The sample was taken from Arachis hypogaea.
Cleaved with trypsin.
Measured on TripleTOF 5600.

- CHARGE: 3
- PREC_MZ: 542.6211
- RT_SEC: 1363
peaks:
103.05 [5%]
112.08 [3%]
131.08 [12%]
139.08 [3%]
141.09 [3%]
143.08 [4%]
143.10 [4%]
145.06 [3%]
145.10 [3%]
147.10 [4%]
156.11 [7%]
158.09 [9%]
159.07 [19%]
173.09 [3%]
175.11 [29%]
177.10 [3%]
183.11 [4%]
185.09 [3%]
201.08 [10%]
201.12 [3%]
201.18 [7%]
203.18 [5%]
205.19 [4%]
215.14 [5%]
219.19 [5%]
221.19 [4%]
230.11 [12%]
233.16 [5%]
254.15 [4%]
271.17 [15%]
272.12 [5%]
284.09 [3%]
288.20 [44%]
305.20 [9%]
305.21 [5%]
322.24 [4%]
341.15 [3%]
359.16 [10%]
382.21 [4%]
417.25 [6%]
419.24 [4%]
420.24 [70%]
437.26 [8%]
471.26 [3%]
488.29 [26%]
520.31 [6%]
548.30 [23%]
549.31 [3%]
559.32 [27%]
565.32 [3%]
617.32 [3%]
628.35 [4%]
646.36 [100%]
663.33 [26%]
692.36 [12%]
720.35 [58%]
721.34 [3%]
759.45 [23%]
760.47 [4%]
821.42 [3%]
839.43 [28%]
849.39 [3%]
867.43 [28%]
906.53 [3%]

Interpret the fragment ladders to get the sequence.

A precursor at m/z 542.6211 with charge 3+ means a neutral mass of 1624.841 Da.

y series, C-terminal residue first, counted from water plus a proton (19.018):
y2 288.20: +269.18 = a gap that fits L/I + R (order open)
y3 417.25: +129.05 = E
y4 488.29: +71.04 = A
y5 559.32: +71.03 = A
y6 646.36: +87.04 = S
y7 759.45: +113.09 = L/I
y8 906.53: +147.08 = F
Beyond the last y ion, up to the whole peptide (MH+): 719.32 = an unresolved gap

b ions in order from the N-terminus, measured from a proton (1.007):
b1 420.24: +419.23 = D with the terminal +304.21
b2 548.30: +128.06 = Q
b3 663.33: +115.03 = tentatively D
b4 720.35: +57.02 = G
b5 867.43: +147.08 = F

Putting the steps together: (+304.21)-DQ[115.03 Da]GFLSAAE[269.18 Da]. This is not a full sequence. Read L as L or I.

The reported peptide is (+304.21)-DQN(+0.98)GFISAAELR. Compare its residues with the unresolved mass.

N(+0.98) weighs 115.027, for the gap of 115.03.
LR weighs 269.185, for the gap of 269.18.
Whole peptide: calculated 1624.836 Da, measured 1624.841.

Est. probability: 99%
Annotated peaks: 288.20: y2, 417.25: y3, 488.29: y4, 559.32: y5, 646.36: y6, 759.45: y7, 906.53: y8, 420.24: b1, 548.30: b2, 663.33: b3, 720.35: b4, 867.43: b5, 271.17: y2-NH3, 471.26: y4-NH3, 628.35: y6-H2O, 849.39: b5-H2O, 520.31: a2, 692.36: a4, 839.43: a5, 359.16: int. SAAE